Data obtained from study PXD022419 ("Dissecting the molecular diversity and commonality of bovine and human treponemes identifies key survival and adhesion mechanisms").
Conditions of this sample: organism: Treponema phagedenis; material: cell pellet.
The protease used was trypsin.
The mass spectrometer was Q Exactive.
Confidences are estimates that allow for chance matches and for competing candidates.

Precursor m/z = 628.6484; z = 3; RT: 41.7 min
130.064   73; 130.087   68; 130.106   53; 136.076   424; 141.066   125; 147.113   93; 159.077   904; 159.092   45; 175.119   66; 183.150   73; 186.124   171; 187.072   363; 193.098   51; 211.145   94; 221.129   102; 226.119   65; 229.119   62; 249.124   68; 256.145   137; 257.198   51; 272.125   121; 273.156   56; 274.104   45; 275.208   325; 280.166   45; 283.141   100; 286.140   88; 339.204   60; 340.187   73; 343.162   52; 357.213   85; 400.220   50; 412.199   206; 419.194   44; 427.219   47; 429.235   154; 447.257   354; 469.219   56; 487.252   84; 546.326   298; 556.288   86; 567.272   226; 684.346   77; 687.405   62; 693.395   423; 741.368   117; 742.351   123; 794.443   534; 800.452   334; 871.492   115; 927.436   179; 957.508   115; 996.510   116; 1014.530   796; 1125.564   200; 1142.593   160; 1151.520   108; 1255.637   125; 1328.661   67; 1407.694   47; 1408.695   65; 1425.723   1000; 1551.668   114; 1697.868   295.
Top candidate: DASGKPWQGYTFVGDKK 0.99
Modifications: none
Theoretical neutral mass: 1882.9214 Da
Mass error: +1.1 ppm
Explained intensity: 73%
Backbone bonds with an ion: 13 of 16
Identified fragments:
130.064   73 none; 130.087   68 y1-17; 130.106   53 none; 136.076   424 immonium Y; 141.066   125 none; 147.113   93 y1; 159.077   904 a2; 159.092   45 immonium W; 175.119   66 none; 183.150   73 none; 186.124   171 int(GK); 187.072   363 b2; 193.098   51 none; 211.145   94 none; 221.129   102 int(TF-28); 226.119   65 none; 229.119   62 none; 249.124   68 int(TF); 256.145   137 none; 257.198   51 y2-18; 272.125   121 int(VGD); 273.156   56 int(SGK); 274.104   45 b3; 275.208   325 y2; 280.166   45 none; 283.141   100 none; 286.140   88 none; 339.204   60 none; 340.187   73 none; 343.162   52 none; 357.213   85 none; 400.220   50 int(VGDK); 412.199   206 int(PWQ); 419.194   44 int(FVGD); 427.219   47 none; 429.235   154 none; 447.257   354 y4; 469.219   56 int(PWQG); 487.252   84 none; 546.326   298 y5; 556.288   86 none; 567.272   226 none; 684.346   77 none; 687.405   62 none; 693.395   423 y6; 741.368   117 none; 742.351   123 b7; 794.443   534 y7; 800.452   334 none; 871.492   115 none; 927.436   179 b9; 957.508   115 y8; 996.510   116 y9-18; 1014.530   796 y9; 1125.564   200 y10-17; 1142.593   160 y10; 1151.520   108 none; 1255.637   125 none; 1328.661   67 y11; 1407.694   47 none; 1408.695   65 y12-17; 1425.723   1000 y12; 1551.668   114 none; 1697.868   295 y15.